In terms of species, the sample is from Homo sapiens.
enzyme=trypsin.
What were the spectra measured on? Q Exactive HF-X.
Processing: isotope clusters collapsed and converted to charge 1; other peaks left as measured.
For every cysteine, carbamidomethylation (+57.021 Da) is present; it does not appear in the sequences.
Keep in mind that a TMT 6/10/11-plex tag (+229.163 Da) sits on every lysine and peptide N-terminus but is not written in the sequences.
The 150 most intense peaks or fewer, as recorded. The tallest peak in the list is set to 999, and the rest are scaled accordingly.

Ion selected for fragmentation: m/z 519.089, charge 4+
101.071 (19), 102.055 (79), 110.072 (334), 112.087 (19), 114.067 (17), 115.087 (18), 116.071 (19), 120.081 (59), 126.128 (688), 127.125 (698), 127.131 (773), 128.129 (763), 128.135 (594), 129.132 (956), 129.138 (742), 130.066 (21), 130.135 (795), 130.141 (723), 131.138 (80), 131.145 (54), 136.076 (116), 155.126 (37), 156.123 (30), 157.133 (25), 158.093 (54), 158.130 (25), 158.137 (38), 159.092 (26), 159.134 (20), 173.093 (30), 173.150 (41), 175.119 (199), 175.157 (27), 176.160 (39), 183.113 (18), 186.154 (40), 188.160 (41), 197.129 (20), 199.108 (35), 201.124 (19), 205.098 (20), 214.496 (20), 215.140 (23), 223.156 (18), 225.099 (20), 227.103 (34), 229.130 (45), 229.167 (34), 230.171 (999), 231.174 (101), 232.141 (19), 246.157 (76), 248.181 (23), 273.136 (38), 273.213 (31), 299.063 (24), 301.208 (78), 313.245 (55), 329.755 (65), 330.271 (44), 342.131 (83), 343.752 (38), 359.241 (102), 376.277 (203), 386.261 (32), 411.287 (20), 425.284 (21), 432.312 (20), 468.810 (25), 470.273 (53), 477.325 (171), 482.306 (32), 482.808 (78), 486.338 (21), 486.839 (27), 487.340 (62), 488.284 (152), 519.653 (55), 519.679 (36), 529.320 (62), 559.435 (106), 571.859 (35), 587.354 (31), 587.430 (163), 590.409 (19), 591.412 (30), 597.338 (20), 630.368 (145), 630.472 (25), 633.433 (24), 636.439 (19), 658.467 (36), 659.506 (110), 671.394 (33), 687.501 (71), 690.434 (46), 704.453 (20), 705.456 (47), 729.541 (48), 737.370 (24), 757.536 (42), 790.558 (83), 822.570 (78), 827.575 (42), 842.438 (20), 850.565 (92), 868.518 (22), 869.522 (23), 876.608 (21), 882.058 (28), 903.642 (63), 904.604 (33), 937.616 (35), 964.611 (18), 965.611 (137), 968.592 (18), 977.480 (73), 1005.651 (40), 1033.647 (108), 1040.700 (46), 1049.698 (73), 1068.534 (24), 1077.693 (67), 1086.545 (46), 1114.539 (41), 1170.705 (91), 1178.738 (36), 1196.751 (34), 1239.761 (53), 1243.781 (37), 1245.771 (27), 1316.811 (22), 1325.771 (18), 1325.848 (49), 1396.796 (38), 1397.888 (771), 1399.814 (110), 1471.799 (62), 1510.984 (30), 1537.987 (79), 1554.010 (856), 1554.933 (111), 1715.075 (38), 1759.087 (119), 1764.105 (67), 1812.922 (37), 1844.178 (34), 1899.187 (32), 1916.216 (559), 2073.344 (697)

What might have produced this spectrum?
AKVFEHIGKK
Confidence: 99%
Alternative assignments: none found

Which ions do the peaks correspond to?
102.055,Imm-E
110.072,Imm-H
120.081,Imm-F
126.128,reporter ion
127.125,reporter ion
127.131,reporter ion
128.129,reporter ion
128.135,reporter ion
129.132,reporter ion
129.138,reporter ion
130.135,reporter ion
130.141,reporter ion
131.138,reporter ion
131.145,reporter ion
230.171,intact tag
231.174,intact tag 13C
273.213,a1
301.208,b1
376.277,y1
630.472,a2
658.467,b2
729.541,a3
757.536,b3
790.558,y3
876.608,a4
903.642,y4
904.604,b4
1005.651,a5
1033.647,b5
1040.700,y5
1170.705,b6
1316.811,y7
2073.344,precursor

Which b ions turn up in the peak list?
b1, b2, b3, b4, b5 and b6.

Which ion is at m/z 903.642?
Identity of m/z 903.642: y4 - the last 4 residues (IGKK), charge 1+.